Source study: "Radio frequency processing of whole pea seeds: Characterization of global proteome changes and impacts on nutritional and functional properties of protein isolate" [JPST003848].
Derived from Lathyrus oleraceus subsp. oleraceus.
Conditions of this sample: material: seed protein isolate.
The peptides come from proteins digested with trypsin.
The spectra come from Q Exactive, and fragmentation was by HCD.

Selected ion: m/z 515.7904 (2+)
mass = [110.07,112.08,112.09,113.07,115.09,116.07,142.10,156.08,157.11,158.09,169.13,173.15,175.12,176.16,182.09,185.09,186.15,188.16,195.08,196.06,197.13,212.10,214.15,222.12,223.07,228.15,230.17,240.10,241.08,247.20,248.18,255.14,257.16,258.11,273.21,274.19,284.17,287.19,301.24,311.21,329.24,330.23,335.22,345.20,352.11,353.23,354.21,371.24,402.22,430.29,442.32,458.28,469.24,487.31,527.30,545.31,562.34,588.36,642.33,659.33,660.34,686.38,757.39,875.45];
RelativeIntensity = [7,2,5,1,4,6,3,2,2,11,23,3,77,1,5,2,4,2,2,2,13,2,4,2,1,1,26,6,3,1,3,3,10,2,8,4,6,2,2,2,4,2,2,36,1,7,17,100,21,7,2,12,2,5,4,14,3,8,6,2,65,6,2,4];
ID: [+229.1629]-DLSDPVR
Match confidence: almost certain
Mods: a TMT 6/10/11-plex tag on the N-terminus
Elemental formula: C41[13C]4H76N11[15N]O15
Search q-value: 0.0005
Protein match: Protein transport protein SEC23 (KIW84_052933, A0A9D4WRD7)
Measured neutral mass: 1029.566 Da
Residues the ladder does not order: none
Assignments:
175.12 y1
274.19 y2
371.24 y3
686.38 y6
345.20 b1
458.28 b2
545.31 b3
660.34 b4
757.39 b5
157.11 y1-H2O
158.09 y1-NH3
257.16 y2-NH3
353.23 y3-H2O
354.21 y3-NH3
469.24 y4-NH3
527.30 b3-H2O
642.33 b4-H2O
430.29 a2
169.13 int(PV-CO)
197.13 int(PV)
112.09 imm. R-NH3
230.17 whole tag